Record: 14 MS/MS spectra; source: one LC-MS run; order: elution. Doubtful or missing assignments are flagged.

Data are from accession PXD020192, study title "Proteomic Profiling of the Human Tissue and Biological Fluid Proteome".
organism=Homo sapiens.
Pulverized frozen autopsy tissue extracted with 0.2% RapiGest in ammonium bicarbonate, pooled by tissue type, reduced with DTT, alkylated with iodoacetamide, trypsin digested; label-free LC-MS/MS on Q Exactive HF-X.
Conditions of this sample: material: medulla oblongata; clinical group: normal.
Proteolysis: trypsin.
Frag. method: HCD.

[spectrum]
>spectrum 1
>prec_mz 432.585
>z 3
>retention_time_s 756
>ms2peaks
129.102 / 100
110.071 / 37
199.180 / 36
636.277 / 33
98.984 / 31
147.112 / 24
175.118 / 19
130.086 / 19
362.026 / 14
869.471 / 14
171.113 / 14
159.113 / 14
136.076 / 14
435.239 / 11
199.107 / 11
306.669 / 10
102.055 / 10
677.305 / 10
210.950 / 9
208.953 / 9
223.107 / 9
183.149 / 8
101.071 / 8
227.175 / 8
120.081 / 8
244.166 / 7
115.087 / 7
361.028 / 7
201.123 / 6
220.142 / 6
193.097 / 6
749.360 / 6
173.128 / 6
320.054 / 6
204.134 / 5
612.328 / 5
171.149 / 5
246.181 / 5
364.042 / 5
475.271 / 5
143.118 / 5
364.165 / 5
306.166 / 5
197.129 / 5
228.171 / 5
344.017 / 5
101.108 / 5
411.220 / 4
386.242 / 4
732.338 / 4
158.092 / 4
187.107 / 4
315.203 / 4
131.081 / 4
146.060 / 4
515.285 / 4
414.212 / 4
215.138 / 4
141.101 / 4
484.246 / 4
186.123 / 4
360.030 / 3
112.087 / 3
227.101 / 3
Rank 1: KVPTPEKEAPAK at M+1
Confidence in the match: 90%
Elemental formula: C58H99N15O18 | Calculated mass: 1293.7293 Da | Species: Homo sapiens | Residues whose order the peaks leave open: K1-V2, P3-T4, P5-K7, P10-A11
Peaks accounted for: 147.112 [y1], 315.203 [y3], 386.242 [y4], 515.285 [y5], 869.471 [y8], 435.239 [y8 2+], 228.171 [b2], 129.102 [y1-H2O], 130.086 [y1-NH3], 201.123 [y2-NH3], 101.108 [a1], 102.055 [imm. E]

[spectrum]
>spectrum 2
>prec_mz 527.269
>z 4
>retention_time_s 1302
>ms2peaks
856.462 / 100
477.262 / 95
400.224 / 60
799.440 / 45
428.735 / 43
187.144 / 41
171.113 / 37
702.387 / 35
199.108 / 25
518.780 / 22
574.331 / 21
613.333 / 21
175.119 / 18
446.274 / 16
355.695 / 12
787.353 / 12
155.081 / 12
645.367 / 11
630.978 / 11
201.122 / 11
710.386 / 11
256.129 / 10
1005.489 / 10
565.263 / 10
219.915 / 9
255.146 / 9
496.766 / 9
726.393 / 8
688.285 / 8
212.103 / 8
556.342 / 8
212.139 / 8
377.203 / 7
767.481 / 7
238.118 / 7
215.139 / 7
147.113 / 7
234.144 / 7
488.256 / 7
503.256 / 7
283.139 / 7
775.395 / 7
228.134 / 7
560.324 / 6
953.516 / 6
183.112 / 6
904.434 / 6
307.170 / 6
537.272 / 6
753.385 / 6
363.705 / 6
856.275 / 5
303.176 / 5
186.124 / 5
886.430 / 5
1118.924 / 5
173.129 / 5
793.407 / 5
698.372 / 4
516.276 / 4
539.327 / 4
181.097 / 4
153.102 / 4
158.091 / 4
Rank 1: TIETRN[Deamidated]GEVVTESQKEQR at M+1
Confidence in the match: 45%
Peaks accounted for: 175.119 [y1], 303.176 [y2], 560.324 [y4], 775.395 [y6], 904.434 [y7], 1005.489 [y8], 503.256 [y8 2+], 630.978 [y16 3+], 215.139 [b2], 158.091 [y1-NH3], 886.430 [y7-H2O], 187.144 [a2]

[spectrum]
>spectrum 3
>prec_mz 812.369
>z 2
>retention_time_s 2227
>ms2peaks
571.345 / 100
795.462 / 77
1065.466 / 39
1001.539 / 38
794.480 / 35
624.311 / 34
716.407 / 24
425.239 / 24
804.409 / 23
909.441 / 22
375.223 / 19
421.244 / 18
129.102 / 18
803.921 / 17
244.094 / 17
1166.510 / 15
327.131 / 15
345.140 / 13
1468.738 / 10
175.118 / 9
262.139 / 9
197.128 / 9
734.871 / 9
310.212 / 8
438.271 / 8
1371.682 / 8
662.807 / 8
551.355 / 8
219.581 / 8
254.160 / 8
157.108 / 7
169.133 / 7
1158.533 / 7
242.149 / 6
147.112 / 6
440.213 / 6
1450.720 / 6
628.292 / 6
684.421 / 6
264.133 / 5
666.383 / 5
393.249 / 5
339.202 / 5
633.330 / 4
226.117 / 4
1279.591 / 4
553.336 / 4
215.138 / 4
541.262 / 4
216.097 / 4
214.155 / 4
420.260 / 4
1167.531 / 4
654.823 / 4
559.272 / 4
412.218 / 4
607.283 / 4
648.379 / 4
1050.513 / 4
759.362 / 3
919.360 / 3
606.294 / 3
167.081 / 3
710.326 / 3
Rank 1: [Carbamidomethyl]-ADTLTPEEC[Carbamidomethyl]QQFK
Confidence in the match: 65%
Peaks accounted for: 147.112 [y1], 710.326 [y5], 1065.466 [y8], 1166.510 [y9], 1279.591 [y10], 244.094 [b2], 345.140 [b3], 559.272 [b5], 129.102 [y1-H2O], 327.131 [b3-H2O], 440.213 [b4-H2O], 541.262 [b5-H2O], 216.097 [a2]

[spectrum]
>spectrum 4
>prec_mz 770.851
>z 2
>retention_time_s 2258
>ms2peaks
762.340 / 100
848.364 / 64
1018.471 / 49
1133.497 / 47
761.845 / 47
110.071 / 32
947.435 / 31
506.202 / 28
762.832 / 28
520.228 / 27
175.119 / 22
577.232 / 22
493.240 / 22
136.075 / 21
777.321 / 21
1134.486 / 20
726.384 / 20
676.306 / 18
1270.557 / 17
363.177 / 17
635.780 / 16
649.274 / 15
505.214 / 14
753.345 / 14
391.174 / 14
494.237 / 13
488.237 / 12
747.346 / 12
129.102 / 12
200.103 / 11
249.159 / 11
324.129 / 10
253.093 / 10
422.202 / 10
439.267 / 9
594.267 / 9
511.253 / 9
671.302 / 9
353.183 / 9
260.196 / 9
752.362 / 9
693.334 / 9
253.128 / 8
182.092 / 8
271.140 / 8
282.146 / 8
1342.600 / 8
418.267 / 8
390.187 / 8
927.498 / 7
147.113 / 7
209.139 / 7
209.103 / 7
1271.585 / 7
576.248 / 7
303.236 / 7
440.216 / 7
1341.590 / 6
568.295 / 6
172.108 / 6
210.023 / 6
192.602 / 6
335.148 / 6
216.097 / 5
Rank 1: QAAHDAVAQEGQC[Carbamidomethyl]R
Confidence in the match: 99%
Elemental formula: C60H97N23O23S | Calculated mass: 1539.6848 Da | Species: Homo sapiens | Residues whose order the peaks leave open: Q1-A2, G11-Q12
Peaks accounted for: 175.119 [y1], 335.148 [y2], 520.228 [y4], 649.274 [y5], 777.321 [y6], 848.364 [y7], 947.435 [y8], 1018.471 [y9], 1133.497 [y10], 1270.557 [y11], 635.780 [y11 2+], 1341.590 [y12], 671.302 [y12 2+], 200.103 [b2], 271.140 [b3], 594.267 [b6], 693.334 [b7], 182.092 [b2-H2O], 253.128 [b3-H2O], 390.187 [b4-H2O], 391.174 [b4-NH3], 505.214 [b5-H2O], 506.202 [b5-NH3], 576.248 [b6-H2O], 577.232 [b6-NH3], 676.306 [b7-NH3], 747.346 [b8-NH3], 172.108 [a2], 761.845 [prec-H2O 2+], 762.340 [prec-NH3 2+], 209.103 [internal-AH], 253.093 [internal-HD], 324.129 [internal-AHD], 110.071 [imm. H], 1342.600 [y12 isotope]

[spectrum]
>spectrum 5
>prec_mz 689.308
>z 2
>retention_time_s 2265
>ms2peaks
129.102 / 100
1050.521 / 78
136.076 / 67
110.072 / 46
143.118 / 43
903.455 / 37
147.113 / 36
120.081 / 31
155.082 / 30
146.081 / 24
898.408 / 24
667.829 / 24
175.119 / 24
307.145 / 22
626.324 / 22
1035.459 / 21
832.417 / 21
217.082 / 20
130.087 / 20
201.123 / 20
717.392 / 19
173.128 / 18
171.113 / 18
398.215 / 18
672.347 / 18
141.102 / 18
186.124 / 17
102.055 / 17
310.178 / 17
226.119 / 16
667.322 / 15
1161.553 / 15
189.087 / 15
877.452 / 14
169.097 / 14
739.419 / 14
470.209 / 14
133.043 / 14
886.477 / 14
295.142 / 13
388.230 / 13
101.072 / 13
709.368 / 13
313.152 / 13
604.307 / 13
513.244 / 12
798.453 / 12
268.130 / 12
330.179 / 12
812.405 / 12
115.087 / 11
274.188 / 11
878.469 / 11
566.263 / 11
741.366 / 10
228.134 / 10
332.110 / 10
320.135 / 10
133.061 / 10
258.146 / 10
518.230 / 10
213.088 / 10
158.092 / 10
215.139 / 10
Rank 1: SEDC[Carbamidomethyl]FILDH[Carbamidomethyl]GK
Confidence in the match: 75%
Peaks accounted for: 147.113 [y1], 398.215 [y3], 513.244 [y4], 626.324 [y5], 739.419 [y6], 886.477 [y7], 1161.553 [y9], 217.082 [b2], 332.110 [b3], 129.102 [y1-H2O], 130.087 [y1-NH3], 186.124 [y2-H2O], 189.087 [a2], 102.055 [imm. E], 110.072 [imm. H], 120.081 [imm. F], 133.043 [imm. C(cam)]

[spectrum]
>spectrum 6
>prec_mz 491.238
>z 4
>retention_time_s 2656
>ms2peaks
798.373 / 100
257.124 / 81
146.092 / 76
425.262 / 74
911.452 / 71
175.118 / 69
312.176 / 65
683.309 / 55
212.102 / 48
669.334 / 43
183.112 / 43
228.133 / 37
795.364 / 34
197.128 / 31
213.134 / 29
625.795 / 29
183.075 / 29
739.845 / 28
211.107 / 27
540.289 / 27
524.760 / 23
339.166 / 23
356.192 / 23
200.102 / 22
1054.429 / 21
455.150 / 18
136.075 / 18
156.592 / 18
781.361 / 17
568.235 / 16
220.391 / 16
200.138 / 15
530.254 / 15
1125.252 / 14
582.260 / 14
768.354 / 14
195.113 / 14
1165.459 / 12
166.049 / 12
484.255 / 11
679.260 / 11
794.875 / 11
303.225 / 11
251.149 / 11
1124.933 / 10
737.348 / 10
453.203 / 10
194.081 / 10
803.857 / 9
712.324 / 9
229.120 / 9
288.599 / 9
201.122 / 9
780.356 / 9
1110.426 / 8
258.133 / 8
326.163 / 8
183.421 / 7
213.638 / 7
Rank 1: [Carbamidomethyl]-AQVQLDSDHLEEDIHR
Confidence in the match: 65%
Peaks accounted for: 175.118 [y1], 312.176 [y2], 156.592 [y2 2+], 425.262 [y3], 213.134 [y3 2+], 540.289 [y4], 669.334 [y5], 798.373 [y6], 911.452 [y7], 524.760 [y8 2+], 625.795 [y10 2+], 683.309 [y11 2+], 739.845 [y12 2+], 257.124 [b2], 356.192 [b3], 484.255 [b4], 326.163 [y5-H2O 2+], 780.356 [y6-H2O], 794.875 [y13-H2O 2+], 795.364 [y13-NH3 2+], 339.166 [b3-NH3], 200.138 [internal-QV-CO], 228.133 [internal-QV], 251.149 [internal-HL], 455.150 [internal-DSDH]

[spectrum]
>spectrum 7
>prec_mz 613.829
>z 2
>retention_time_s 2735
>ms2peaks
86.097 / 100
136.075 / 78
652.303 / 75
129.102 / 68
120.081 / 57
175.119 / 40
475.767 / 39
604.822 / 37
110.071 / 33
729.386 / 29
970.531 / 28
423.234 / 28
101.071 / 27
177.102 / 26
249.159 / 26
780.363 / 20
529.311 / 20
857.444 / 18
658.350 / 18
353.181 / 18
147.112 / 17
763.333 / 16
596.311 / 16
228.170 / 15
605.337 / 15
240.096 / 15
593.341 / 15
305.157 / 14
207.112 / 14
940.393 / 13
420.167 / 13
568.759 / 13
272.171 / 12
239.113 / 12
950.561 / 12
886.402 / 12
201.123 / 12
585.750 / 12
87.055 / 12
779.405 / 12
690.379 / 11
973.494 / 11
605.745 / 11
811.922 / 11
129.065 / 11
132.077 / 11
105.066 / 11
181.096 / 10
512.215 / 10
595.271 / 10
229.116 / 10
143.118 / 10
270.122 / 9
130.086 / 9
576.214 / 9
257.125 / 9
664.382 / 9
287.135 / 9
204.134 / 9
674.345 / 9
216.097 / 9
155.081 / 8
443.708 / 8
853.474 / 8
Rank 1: QQLQAEGLSPR
Confidence in the match: 99%
Elemental formula: C51H87N17O18 | Calculated mass: 1225.6415 Da | Residues whose order the peaks leave open: G7-S9
Peaks accounted for: 175.119 [y1], 272.171 [y2], 529.311 [y5], 658.350 [y6], 729.386 [y7], 857.444 [y8], 970.531 [y9], 257.125 [b2], 239.113 [b2-H2O], 240.096 [b2-NH3], 353.181 [b3-NH3], 101.071 [a1], 604.822 [prec-H2O 2+], 86.097 [imm. L/I]

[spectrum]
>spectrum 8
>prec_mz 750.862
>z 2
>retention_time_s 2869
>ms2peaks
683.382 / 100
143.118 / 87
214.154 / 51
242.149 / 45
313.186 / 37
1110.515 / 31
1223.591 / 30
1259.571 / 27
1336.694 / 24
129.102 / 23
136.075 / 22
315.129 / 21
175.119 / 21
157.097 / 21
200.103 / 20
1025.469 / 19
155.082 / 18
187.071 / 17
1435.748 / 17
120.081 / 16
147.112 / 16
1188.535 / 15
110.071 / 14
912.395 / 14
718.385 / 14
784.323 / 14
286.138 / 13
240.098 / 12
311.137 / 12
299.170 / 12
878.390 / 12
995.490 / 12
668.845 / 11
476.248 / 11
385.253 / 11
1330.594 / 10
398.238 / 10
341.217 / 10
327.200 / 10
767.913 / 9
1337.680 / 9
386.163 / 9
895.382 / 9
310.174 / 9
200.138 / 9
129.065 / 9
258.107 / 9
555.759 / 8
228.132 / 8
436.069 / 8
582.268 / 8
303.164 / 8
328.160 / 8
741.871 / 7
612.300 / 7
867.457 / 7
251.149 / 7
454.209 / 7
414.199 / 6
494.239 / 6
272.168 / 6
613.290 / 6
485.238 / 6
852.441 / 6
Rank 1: [Carbamidomethyl]-IAAYLQSDQFC[Carbamidomethyl]K
Confidence in the match: 85%
Elemental formula: C66H101N17O21S | Calculated mass: 1499.7079 Da | Species: Homo sapiens | Residues whose order the peaks leave open: S7-D8, F10-C11
Peaks accounted for: 147.112 [y1], 454.209 [y3], 582.268 [y4], 784.323 [y6], 912.395 [y7], 1025.469 [y8], 1188.535 [y9], 1259.571 [y10], 1330.594 [y11], 242.149 [b2], 313.186 [b3], 476.248 [b4], 129.102 [y1-H2O], 143.118 [a1], 214.154 [a2], 120.081 [imm. F], 136.075 [imm. Y]

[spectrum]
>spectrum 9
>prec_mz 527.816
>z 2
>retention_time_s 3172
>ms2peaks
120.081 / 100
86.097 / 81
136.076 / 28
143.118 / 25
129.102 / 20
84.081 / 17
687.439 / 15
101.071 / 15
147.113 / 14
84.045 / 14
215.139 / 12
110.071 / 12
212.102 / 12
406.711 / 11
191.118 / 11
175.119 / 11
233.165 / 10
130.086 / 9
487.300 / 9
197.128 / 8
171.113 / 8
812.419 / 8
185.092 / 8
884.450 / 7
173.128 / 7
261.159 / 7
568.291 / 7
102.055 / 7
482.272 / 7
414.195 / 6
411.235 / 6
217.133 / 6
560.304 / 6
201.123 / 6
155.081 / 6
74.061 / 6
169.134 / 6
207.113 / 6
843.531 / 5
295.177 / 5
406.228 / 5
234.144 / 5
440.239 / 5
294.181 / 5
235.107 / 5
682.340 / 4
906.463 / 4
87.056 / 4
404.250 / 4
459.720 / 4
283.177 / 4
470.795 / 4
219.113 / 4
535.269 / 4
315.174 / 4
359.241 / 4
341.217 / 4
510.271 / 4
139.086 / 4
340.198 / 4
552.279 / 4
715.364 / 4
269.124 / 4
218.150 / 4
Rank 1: [Carbamidomethyl]-GPGVGLLGISK
Confidence in the match: 70%
Peaks accounted for: 147.113 [y1], 234.144 [y2], 404.250 [y4], 687.439 [y7], 843.531 [y9], 470.795 [y10 2+], 212.102 [b2], 269.124 [b3], 129.102 [y1-H2O], 130.086 [y1-NH3], 87.056 [a1], 341.217 [internal-GLLG], 84.081 [imm. K-NH3], 86.097 [imm. L/I]

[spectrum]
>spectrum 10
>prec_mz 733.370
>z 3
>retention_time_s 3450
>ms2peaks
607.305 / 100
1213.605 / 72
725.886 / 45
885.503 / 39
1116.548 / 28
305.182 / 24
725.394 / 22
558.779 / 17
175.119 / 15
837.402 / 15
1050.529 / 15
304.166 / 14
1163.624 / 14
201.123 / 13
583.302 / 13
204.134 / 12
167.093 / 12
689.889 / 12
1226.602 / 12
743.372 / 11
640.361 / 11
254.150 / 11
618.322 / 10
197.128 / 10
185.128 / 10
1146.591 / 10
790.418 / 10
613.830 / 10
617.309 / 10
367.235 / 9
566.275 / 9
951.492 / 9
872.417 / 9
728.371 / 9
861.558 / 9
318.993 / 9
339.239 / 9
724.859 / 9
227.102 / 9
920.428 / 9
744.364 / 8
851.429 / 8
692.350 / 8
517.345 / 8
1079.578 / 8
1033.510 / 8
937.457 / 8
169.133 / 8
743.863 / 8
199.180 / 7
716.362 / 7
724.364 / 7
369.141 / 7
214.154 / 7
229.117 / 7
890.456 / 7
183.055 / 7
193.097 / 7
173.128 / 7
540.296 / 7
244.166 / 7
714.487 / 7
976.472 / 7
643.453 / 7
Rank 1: W[Dioxidation]LAESPVGLPPEEEDKLTR
Confidence in the match: 35%
Peaks accounted for: 175.119 [y1], 517.345 [y4], 890.456 [y7], 1116.548 [y9], 558.779 [y9 2+], 1213.605 [y10], 607.305 [y10 2+], 790.418 [y14 2+], 872.417 [b8], 304.166 [a2], 254.150 [internal-PVG], 367.235 [internal-PVGL]

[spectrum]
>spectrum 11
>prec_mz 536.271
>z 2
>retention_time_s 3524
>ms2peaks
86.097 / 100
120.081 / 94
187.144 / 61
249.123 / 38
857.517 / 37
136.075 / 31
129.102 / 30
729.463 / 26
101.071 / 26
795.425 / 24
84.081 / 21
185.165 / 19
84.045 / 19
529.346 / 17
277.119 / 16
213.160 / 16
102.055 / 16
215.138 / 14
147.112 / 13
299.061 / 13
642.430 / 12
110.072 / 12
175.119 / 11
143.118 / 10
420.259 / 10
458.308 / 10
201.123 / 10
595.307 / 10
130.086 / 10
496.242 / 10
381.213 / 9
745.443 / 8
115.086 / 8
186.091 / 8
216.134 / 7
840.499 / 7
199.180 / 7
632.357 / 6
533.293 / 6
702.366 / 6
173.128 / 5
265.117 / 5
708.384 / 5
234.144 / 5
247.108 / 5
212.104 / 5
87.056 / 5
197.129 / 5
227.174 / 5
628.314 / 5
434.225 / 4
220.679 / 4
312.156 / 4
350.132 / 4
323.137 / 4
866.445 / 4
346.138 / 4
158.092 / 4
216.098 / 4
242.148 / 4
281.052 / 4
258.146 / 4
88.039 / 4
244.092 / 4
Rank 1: FESLVDFSK
Confidence in the match: 99%
Elemental formula: C50H74N10O16 | Calculated mass: 1070.5284 Da | Species: Homo sapiens | Residues whose order the peaks leave open: F1-E2
Peaks accounted for: 147.112 [y1], 234.144 [y2], 381.213 [y3], 496.242 [y4], 595.307 [y5], 708.384 [y6], 795.425 [y7], 277.119 [b2], 129.102 [y1-H2O], 130.086 [y1-NH3], 216.134 [y2-H2O], 346.138 [b3-H2O], 249.123 [a2], 350.132 [internal-DFS], 84.045 [imm. E-H2O], 84.081 [imm. K-NH3], 86.097 [imm. L/I], 88.039 [imm. D], 102.055 [imm. E], 120.081 [imm. F]

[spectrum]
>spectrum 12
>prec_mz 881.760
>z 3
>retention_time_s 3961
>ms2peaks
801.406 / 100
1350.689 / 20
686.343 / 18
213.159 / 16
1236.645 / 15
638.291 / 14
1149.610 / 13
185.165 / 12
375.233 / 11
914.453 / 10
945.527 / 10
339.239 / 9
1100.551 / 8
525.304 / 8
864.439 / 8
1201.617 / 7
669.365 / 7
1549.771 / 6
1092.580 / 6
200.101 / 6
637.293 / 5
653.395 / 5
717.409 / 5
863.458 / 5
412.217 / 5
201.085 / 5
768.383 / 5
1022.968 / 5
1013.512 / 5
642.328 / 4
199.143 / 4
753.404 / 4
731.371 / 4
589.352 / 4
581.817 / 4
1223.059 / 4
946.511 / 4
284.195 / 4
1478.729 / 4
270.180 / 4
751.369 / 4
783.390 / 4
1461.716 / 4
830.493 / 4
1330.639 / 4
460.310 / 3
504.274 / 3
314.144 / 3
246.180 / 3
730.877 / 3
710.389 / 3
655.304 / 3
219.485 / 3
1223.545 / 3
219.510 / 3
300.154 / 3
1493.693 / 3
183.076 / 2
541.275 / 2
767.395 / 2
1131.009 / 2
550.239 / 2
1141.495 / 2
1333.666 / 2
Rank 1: VVLATDPDADRLAAAELQEN[Deamidated]GC[Carbamidomethyl]WK
Confidence in the match: 40%
Peaks accounted for: 550.239 [y4], 1022.968 [y18 2+], 1131.009 [y20 2+], 1223.059 [y22 2+], 199.143 [b2], 669.365 [b13 2+], 864.439 [b9-H2O], 731.371 [b15-H2O 2+]

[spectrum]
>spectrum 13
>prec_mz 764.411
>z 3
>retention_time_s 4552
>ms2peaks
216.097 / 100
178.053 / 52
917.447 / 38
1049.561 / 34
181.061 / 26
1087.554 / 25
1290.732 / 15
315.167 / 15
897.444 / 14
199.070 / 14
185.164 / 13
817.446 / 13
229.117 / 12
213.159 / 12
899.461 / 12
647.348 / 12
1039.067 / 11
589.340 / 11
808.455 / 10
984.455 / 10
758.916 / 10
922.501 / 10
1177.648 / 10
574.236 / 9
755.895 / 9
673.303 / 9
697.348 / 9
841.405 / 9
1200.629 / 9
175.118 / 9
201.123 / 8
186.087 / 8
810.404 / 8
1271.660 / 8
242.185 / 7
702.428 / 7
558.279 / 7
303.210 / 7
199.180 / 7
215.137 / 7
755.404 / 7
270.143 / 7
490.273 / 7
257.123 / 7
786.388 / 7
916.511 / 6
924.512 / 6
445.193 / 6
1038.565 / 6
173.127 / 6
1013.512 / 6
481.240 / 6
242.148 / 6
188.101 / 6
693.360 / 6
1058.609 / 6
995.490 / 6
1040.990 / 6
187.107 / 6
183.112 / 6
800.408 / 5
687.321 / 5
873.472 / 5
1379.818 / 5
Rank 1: SQVETDDLILKPGVVHVIDVD
Confidence in the match: 90%
Elemental formula: C101H167N25O35 | Calculated mass: 2290.2056 Da | Species: Homo sapiens | Residues whose order the peaks leave open: S1-Q2, T5-L8, P12-V15, H16-D21
Peaks accounted for: 697.348 [y6], 1049.561 [y10], 1177.648 [y11], 589.340 [y11 2+], 1290.732 [y12], 702.428 [y13 2+], 924.512 [y17 2+], 1038.565 [y19 2+], 216.097 [b2], 315.167 [b3], 199.070 [b2-NH3], 984.455 [b9-NH3], 188.101 [a2], 445.193 [internal-VETD], 490.273 [internal-PGVVH], 1039.067 [y19 2+ isotope]

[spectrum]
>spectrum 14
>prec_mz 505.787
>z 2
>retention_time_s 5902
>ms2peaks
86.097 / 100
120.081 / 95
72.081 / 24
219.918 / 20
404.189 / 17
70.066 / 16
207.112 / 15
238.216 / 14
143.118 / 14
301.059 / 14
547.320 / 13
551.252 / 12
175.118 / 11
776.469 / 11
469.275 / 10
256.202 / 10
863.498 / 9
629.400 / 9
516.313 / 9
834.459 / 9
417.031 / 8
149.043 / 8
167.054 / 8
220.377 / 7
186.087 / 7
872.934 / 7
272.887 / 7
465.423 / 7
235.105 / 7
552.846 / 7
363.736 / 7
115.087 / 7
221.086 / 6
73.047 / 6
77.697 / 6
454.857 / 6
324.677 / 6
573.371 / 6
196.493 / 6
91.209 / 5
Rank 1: FSFLDILR
Confidence in the match: 85%
Elemental formula: C49H75N11O12 | Calculated mass: 1009.5597 Da | Species: Homo sapiens | Residues whose order the peaks leave open: D5-L7
Peaks accounted for: 175.118 [y1], 516.313 [y4], 629.400 [y5], 776.469 [y6], 863.498 [y7], 235.105 [b2], 207.112 [a2], 86.097 [imm. L/I], 120.081 [imm. F]